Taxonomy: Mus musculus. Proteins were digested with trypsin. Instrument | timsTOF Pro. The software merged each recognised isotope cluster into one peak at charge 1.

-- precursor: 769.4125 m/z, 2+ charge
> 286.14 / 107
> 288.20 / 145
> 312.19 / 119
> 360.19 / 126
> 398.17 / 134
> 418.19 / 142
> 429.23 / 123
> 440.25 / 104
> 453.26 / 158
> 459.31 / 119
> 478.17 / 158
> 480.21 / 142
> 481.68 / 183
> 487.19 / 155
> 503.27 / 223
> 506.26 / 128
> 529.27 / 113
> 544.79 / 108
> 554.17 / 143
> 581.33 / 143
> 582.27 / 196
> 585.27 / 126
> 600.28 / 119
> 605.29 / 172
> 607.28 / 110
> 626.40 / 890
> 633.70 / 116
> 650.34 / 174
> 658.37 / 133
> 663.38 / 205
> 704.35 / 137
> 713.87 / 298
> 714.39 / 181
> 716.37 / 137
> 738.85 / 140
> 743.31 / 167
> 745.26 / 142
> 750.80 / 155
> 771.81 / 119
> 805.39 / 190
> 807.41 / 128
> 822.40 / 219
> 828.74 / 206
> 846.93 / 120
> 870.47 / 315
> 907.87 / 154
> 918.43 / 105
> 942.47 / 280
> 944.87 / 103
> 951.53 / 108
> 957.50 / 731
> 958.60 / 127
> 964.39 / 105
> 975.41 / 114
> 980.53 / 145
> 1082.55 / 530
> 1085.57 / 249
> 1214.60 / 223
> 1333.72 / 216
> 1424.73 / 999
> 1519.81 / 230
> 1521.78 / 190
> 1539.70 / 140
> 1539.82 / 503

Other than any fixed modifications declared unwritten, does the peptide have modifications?
No modification to report.

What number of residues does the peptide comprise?
Residue count: 14.

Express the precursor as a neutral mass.
1536.810 Da, obtained as 2 × (m/z − 1.00728).

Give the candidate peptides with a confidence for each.
1. LPLEQSEDPAGLIR, probability 0.99

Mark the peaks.
1424.73	y13
626.40	y6
957.50	y9
870.47	y8
1085.57	y10
1214.60	y11
650.34	b6-H2O
453.26	b4
288.20	y2
581.33	b5
704.35	y13-NH3++

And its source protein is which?
Peptide-N(4)-(N-acetyl-beta-glucosaminyl)asparagine amidase (Ngly1, Q9JI78), residues 131 to 144.